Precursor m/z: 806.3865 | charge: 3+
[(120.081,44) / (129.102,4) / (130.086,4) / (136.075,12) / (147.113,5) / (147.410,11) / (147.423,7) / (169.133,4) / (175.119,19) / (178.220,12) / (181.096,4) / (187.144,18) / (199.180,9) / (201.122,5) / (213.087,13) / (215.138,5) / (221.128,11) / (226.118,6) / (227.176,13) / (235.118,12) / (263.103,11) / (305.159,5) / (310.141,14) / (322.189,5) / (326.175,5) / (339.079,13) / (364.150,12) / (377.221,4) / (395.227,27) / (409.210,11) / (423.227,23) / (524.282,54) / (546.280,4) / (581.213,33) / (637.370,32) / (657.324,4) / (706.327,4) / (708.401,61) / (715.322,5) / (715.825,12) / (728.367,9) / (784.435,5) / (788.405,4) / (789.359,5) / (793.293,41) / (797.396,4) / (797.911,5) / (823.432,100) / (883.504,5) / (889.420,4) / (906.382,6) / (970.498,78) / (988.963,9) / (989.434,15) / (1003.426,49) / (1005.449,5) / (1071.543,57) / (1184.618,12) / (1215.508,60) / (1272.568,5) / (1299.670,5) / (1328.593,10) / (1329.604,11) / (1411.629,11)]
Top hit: EPTIPHAC[+57.0215]DPDLTFDAITTFR, probability 0.99
PTMs: carbamidomethylation on C8
Chemical formula: C107H161N27O35S
Error: +0.3 ppm
Explained intensity: 72%
Bond coverage: 12 of 20
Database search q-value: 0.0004
Neutral mass: 2416.138 Da
Residues whose order the peaks leave open: E1-I4, P5-P10
Assignments:
m/z 823.432: y7
m/z 970.498: y8
m/z 708.401: y6
m/z 1215.508: b11-18
m/z 1071.543: y9
m/z 524.282: y4
m/z 1003.426: b9-18
m/z 120.081: imm(F)
m/z 581.213: int PHAC[+57.0215]D
m/z 637.370: y5
m/z 423.227: y3
m/z 175.119: y1
m/z 187.144: int TI-28
m/z 310.141: b3-18
m/z 213.087: int DP
m/z 1184.618: y10
m/z 364.150: int TFD
m/z 235.118: int PH
m/z 1329.604: b12-18+i
m/z 263.103: int FD
m/z 1328.593: b12-18
m/z 728.367: b7-18
m/z 988.963: y17(2+)
m/z 215.138: int TI
m/z 715.322: b13-18(2+)
m/z 305.159: y2-17
m/z 322.189: y2
m/z 1299.670: y11
m/z 326.175: int PDL
m/z 657.324: b6-18

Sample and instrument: Sample details: run type: standard; material: synthetic tryptic peptide pool. The spectra come from Orbitrap Fusion ETD, and fragmentation was by HCD. Origin: chemical peptide synthesis.